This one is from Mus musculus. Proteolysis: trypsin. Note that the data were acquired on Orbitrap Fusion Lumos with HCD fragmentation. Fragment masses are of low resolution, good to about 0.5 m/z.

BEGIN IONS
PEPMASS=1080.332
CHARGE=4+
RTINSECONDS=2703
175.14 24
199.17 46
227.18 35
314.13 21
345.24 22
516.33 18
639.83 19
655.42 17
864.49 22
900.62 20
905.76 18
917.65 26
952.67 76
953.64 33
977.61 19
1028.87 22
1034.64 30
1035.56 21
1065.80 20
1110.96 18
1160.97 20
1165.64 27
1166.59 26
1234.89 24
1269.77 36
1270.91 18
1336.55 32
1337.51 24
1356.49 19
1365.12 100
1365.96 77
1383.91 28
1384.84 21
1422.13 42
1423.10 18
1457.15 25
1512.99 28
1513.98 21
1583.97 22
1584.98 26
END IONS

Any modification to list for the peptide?
None.

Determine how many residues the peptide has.
The peptide has 39 residues.

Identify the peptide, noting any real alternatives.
{"LISMAYGQIGMIQALGGFFTYFVILAENGFLPFHLLGIR": 0.99}

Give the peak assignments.
y1 at 175.14, y3 at 345.24, y8 at 952.67, y9 at 1065.80, y11 at 1269.77, y12 at 1383.91, y13 at 1512.99, y14 at 1583.97, y16 2+ at 905.76, y18 2+ at 1028.87, y20 2+ at 1160.97, y23 2+ at 1336.55, y26 2+ at 1457.15, b2 at 227.18, b3 at 314.13, b5 at 516.33, b8 at 864.49, b9 at 977.61, b10 at 1034.64, b11 at 1165.64, a2 at 199.17, y24 2+ or y37 3+ at 1365.12, y8 isotope at 953.64, b10 isotope at 1035.56, y11 isotope at 1270.91, y12 isotope at 1384.84, y13 isotope at 1513.98, y14 isotope at 1584.98